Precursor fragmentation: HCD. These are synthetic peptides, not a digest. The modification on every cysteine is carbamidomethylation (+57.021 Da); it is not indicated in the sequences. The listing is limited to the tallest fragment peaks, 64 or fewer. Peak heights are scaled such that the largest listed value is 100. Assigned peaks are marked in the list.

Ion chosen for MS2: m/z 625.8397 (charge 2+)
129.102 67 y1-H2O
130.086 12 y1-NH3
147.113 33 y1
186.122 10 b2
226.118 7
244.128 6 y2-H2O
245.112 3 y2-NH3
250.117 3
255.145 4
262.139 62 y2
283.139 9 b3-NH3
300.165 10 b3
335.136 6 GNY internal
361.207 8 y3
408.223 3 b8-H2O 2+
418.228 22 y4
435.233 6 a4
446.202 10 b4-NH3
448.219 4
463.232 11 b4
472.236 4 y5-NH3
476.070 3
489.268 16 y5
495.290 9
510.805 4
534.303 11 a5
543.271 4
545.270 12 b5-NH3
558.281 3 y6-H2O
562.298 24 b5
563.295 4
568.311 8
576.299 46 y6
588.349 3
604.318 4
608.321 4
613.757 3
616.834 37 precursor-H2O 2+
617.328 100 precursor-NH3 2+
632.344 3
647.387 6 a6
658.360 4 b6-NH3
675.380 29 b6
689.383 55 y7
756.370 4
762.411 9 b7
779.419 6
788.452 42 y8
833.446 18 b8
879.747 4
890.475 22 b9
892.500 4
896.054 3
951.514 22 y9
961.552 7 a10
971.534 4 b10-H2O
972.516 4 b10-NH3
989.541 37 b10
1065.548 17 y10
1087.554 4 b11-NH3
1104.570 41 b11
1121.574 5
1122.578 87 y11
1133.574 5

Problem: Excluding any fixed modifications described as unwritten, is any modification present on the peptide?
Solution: Modifications to report: none.

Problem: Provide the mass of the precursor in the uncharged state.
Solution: Neutral mass: 1249.665 Da; formula: (m/z − 1.00728) × 2.

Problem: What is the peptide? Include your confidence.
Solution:
#1 KGNYVLSAGVDK (confidence 99%)

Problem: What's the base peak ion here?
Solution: The annotation at m/z 617.328 is precursor-NH3 2+, which stands for the whole peptide after loss of ammonia.

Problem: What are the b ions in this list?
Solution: b2, b3, b4, b5, b6, b7, b8, b9, b10 and b11.

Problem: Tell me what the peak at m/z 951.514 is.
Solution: The ion observed at m/z 951.514 is y9. It represents the last 9 residues (YVLSAGVDK), charge 1+.

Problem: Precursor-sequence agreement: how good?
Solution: Against the calculated m/z of 625.8406, the error is -1.4 ppm.